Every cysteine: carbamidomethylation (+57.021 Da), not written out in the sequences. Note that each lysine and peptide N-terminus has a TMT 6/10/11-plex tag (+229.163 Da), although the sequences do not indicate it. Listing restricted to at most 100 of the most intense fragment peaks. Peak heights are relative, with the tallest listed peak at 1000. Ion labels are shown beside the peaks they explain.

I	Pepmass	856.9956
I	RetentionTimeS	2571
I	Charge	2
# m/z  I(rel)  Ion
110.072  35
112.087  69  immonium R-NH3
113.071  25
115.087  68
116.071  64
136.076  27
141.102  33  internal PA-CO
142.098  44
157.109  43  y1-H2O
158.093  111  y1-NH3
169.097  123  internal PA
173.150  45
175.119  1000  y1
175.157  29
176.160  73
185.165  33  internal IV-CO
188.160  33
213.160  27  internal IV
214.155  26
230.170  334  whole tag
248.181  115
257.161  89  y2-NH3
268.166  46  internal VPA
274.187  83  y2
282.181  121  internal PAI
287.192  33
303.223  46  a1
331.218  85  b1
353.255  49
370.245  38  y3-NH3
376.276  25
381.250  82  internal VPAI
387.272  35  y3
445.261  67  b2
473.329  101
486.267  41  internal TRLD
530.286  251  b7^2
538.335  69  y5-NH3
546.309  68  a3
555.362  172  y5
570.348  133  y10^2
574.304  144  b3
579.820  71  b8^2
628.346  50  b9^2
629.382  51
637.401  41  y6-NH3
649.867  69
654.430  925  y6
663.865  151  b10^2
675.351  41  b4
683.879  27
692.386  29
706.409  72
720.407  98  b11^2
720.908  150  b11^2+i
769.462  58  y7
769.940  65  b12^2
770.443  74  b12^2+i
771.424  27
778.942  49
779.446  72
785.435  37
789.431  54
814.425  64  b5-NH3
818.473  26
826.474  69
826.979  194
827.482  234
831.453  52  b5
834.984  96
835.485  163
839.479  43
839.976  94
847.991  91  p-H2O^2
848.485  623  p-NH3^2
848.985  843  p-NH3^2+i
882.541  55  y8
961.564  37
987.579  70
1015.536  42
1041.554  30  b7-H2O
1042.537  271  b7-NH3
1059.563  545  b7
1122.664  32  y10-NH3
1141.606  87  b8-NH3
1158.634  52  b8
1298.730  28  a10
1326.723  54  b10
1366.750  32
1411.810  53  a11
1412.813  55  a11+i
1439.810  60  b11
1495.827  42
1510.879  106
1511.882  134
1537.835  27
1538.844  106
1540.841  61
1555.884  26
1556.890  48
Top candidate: TNETRLDVPAIVR
Match confidence: 99%
Mods: only the fixed ones | Molecular formula: C71[13C]4H130N21[15N]O23 | Monoisotopic mass: 1711.9784 Da | Mass error: -1.0 ppm | Intensity explained: 73% | Backbone bonds with an ion: 12 of 12 | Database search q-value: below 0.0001 | Precursor neutral mass: 1711.977 Da | Stretches of unproven order: none

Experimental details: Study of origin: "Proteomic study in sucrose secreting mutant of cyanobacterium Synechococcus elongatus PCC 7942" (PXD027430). Sample source (organism): Synechococcus elongatus PCC 7942 = FACHB-805. Proteomic analysis of a Synechococcus elongatus PCC 7942 strain engineered for inducible sucrose secretion, to see how sucrose export changes the proteome. Samples were TMT-labelled and pooled, so the single run holds several conditions mixed together. The sample: strain: PCC 7942. The enzyme used for digestion was trypsin. Acquisition instrument: Q Exactive HF.